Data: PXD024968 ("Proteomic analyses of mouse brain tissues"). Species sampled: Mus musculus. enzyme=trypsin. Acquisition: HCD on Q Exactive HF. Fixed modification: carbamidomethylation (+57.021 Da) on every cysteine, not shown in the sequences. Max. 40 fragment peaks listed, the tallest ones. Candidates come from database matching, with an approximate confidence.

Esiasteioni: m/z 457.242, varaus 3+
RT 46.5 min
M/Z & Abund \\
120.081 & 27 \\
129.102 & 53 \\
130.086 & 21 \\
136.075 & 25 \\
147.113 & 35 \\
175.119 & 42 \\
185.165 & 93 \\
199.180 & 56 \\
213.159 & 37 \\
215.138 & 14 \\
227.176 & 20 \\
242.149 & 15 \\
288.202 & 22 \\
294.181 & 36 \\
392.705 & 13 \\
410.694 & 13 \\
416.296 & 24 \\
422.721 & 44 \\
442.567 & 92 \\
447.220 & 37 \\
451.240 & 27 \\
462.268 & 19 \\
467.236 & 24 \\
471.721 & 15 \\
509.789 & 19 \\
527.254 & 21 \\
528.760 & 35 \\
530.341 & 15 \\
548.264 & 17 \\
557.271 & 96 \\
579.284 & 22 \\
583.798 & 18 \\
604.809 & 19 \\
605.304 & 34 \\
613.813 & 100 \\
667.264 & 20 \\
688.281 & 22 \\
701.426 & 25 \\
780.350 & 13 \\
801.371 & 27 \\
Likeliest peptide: VLTPDLYNKLR plus a calcium ion in place of two protons (+37.947 Da), site not determined (prob. 90%)
Protein: Creatine kinase M-type (Ckm, P07310) | Measured neutral mass: 1368.704 Da
Marked peaks: a(2) (185.165), y(1) (175.119), b(2) (213.159), y(8)^2 (528.760), precursor-H2O^3 (451.240), Y immonium (136.075), y(3) (416.296), y(2) (288.202), y(9)^2 (579.284), y(7)-NH3^2 (471.721), y(4) (530.341)